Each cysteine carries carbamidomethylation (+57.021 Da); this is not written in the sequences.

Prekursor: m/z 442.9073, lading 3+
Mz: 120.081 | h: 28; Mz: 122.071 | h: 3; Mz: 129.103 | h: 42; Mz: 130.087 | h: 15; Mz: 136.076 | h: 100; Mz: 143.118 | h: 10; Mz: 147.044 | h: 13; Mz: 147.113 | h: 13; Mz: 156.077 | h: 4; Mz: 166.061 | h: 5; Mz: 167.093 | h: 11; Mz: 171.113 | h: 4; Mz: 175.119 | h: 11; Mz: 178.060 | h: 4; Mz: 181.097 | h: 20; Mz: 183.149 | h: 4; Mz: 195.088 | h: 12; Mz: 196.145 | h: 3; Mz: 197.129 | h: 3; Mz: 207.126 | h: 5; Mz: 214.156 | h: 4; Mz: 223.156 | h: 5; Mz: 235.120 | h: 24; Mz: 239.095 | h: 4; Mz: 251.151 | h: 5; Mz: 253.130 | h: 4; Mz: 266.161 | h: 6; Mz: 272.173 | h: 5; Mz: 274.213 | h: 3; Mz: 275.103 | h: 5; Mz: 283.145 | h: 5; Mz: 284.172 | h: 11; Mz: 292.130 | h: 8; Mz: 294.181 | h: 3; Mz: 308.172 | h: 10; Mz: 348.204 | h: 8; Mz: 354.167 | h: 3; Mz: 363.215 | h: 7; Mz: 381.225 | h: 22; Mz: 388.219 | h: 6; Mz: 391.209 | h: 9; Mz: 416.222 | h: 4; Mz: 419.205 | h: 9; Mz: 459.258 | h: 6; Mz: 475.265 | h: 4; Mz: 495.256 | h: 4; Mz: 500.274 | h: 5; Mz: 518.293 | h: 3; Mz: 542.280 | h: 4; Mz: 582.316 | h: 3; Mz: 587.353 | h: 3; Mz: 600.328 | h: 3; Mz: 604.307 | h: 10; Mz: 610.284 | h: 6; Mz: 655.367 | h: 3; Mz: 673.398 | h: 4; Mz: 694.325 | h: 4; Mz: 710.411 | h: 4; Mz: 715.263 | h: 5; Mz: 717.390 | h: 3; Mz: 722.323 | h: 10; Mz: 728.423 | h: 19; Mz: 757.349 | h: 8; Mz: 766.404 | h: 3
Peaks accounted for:
147.113 → y1 +K
284.172 → y2 +H
381.225 → y3 +P
728.423 → y6 +PLH
308.172 → y8³⁺ +GH
292.130 → b2 +YQ
129.103 → y1-H2O
130.087 → y1-NH3
266.161 → y2-H2O
363.215 → y3-H2O
500.274 → y4-H2O
275.103 → b2-NH3
348.204 → internal HPL
582.316 → internal PLHPH
136.076 → imm Y
Best match: YQIGHPLHPHK [almost certain]
Mods: none | Formula: C62H91N19O14 | Precursor error: +0.6 ppm | Share of listed intensity explained: 46% | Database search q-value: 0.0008 | Residues whose order the peaks leave open: Y1-Q2, G4-H5, P6-H8

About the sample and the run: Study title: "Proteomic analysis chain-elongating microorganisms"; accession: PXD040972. Proteins were subjected to digestion with trypsin. Precursors were fragmented using HCD; instrument: Q Exactive.